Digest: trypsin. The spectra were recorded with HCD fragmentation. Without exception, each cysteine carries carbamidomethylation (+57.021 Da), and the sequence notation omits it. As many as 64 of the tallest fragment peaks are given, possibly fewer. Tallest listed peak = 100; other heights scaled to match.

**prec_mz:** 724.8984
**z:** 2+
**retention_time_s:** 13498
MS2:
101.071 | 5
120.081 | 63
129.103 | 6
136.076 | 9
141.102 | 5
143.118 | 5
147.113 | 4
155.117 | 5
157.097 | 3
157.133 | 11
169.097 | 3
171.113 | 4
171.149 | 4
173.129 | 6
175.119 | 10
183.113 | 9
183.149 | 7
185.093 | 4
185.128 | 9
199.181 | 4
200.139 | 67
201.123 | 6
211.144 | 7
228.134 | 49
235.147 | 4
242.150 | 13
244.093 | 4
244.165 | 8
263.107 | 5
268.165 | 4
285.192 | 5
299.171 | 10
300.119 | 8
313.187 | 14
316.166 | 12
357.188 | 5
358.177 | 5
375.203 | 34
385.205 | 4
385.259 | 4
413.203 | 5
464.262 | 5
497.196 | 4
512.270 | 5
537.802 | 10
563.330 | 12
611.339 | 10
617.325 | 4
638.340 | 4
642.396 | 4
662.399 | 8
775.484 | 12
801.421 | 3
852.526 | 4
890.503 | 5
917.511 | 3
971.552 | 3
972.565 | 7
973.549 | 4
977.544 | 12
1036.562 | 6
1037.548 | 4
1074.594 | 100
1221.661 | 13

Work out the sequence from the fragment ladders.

The precursor at m/z 724.8984, charge 2+, has a neutral mass of 1447.782 Da.

The y-ion series, read from the C-terminus, with a start of 19.018 (water plus a proton):
y1 175.119: +156.101 = R
y? 464.262: +289.143 = a stretch that the mass alone does not identify
y? 563.330: +99.068 = V
y? 662.399: +99.069 = V
y? 775.484: +113.085 = L/I
y? 890.503: +115.019 = a mass that would fit D
y? 977.544: +87.041 = S
y? 1074.594: +97.050 = P
y? 1221.661: +147.067 = F
From: last y ion; to: whole peptide (MH+); difference: 227.13 = a gap that could be A + R, or L/I + N, or Q + V

b-ion series, N-terminus onward, starting at 1.007 (a proton):
b2 228.134: +227.127 = a gap that could be A + R, or L/I + N, or Q + V
b3 375.203: +147.069 = F

Combined: {227.127}FPS{115.019}LVV{289.143}R. These steps give only the mass of each gap. L = Leu or Ile.

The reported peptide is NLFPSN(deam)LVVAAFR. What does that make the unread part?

227.127 Da is NL, whose residues add up to 227.127.
115.019 Da is N(deam), whose residues add up to 115.027.
289.143 Da is AAF, whose residues add up to 289.143.
Its calculated mass is 1447.782 Da, and the precursor gives 1447.782.

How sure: 0.99
Interpreted peaks: 1074.594 is y10 | 200.139 is a2 | 120.081 is imm. F | 228.134 is b2 | 375.203 is b3 | 242.150 is int(VAA) | 1221.661 is y11 | 775.484 is y7 | 563.330 is y5 | 977.544 is y9 | 537.802 is y10^2+ | 611.339 is y11^2+ | 175.119 is y1 | 662.399 is y6 | 300.119 is int(PSN(deam)) | 464.262 is y4 | 357.188 is b3-H2O | 512.270 is int(PSN(deam)LV) | 358.177 is b3-NH3 | 143.118 is int(VA-CO) | 890.503 is y8 | 413.203 is int(PSN(deam)L) | 171.113 is int(VA) | 185.093 is int(PS) | 157.097 is int(PS-CO)